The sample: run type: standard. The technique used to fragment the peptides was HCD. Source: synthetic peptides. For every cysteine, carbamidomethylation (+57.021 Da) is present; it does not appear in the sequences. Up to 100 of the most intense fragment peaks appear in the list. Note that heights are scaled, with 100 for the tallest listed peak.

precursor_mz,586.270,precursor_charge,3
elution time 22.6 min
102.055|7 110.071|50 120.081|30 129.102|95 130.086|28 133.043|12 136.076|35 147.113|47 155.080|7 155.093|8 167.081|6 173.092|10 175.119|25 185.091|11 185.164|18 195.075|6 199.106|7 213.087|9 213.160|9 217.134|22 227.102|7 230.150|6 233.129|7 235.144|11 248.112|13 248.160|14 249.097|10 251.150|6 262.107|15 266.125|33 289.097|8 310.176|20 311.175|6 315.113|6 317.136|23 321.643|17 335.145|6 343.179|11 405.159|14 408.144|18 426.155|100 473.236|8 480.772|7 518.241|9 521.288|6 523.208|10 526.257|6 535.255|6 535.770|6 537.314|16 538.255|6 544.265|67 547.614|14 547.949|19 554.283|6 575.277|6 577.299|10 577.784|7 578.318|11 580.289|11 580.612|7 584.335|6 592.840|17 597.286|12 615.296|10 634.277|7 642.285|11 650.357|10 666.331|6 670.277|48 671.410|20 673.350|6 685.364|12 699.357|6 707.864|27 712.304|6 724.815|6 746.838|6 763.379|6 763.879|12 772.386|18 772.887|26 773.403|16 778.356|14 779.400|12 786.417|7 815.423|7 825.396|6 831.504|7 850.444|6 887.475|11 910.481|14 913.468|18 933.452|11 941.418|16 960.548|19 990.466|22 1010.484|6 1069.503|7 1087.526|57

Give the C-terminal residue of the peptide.
Lysine, K.

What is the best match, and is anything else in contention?
HQCPFPGCTKAYYK
How sure: 99%
Other candidates: none in contention

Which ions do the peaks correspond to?
b(3) = 426.155; y(1)-H2O = 129.102; y(9)++ = 544.265; y(9) = 1087.526; Imm-H = 110.071; b(5) = 670.277; y(1) = 147.113; Imm-Y = 136.076; b(2) = 266.125; Imm-F = 120.081; y(1)-NH3 = 130.086; y(8) = 990.466; y(2) = 310.176; b(3)-H2O = 408.144; b(4)++ = 262.107; CPF internal = 405.159; b(2)-H2O = 248.112; Imm-C(cam) = 133.043; y(7) = 933.452; a(5) = 642.285; b(2)-NH3 = 249.097; b(4) = 523.208; y(3) = 473.236; QC internal = 289.097; y(9)-H2O = 1069.503; PG internal = 155.080; b(11)-NH3++ = 634.277; y(9)-H2O++ = 535.255; PGC internal = 315.113; TK internal = 230.150; y(11)++ = 666.331

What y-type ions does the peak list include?
y1, y2, y3, y7, y8, y9 and y11.

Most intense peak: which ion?
m/z 426.155 is b(3): the first 3 residues (HQC), charge 1+.